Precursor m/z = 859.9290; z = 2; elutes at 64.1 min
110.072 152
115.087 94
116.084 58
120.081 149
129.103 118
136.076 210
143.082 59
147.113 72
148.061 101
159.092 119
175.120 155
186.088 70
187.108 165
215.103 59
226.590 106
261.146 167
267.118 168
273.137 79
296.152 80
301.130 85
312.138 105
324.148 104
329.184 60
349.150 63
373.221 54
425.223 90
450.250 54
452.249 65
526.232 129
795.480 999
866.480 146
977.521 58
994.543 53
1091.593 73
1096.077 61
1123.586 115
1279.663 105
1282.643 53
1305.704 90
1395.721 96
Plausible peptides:
- HWITFNEPWVFSR - 0.90
Mods: none
Elemental formula: C84H111N21O19
Mass error: +4.0 ppm
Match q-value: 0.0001
Precursor neutral mass: 1717.843 Da
Order not shown by the fragments: H1-W2, T4-S12
Ion assignments: 175.120 [y1]; 110.072 [Imm-H]; 120.081 [Imm-F]; 159.092 [Imm-W]; 324.148 [b2]; 1395.721 [y11]; 296.152 [a2]; 1282.643 [y10]

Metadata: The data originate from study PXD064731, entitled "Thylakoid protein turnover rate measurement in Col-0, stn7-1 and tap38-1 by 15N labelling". The material is from Arabidopsis thaliana. Experimental condition: strain: Col-0; genotype: wild type; treatment: 15N metabolic labelling. The digesting enzyme was trypsin. Tandem mass spectra were obtained on Orbitrap Exploris 240 by means of HCD fragmentation.